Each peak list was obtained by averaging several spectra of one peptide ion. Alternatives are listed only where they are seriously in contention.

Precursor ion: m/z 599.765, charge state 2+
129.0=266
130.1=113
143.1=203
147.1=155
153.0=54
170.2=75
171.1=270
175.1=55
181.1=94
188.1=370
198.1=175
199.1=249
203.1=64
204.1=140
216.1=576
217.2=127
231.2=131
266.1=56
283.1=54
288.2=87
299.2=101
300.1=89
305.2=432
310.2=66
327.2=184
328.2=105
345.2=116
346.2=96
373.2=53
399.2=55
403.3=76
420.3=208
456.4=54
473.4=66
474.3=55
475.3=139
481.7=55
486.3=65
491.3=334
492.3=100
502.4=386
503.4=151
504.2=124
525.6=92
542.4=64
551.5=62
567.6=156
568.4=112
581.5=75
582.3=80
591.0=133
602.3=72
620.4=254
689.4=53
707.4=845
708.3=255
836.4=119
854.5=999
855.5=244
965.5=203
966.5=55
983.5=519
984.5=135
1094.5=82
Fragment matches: 147.1 (y1 +K), 204.1 (y2 +G), 305.2 (y3 +T), 420.3 (y4 +D), 491.3 (y5 +A), 620.4 (y6 +E), 707.4 (y7 +S), 854.5 (y8 +F), 983.5 (y9 +E), 216.1 (b2 +NT), 345.2 (b3 +E), 492.3 (b4 +F), 129.0 (y1-H2O), 288.2 (y3-NH3), 403.3 (y4-NH3), 473.4 (y5-H2O), 602.3 (y6-H2O), 689.4 (y7-H2O), 836.4 (y8-H2O), 965.5 (y9-H2O), 198.1 (b2-H2O), 199.1 (b2-NH3), 327.2 (b3-H2O), 475.3 (b4-NH3), 188.1 (a2), 591.0 (parent-H2O^2), 855.5 (y8+i), 984.5 (y9+i)
Suggested sequence: NTEFSEADTGK (99%)
Modifications: none; Backbone bonds with an ion: 9 of 10; Order not shown by the fragments: N1-T2

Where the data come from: In terms of species, the sample is from Zea mays. Dissociation method: HCD. Low-resolution MS/MS; allow 0.5 m/z on fragment masses.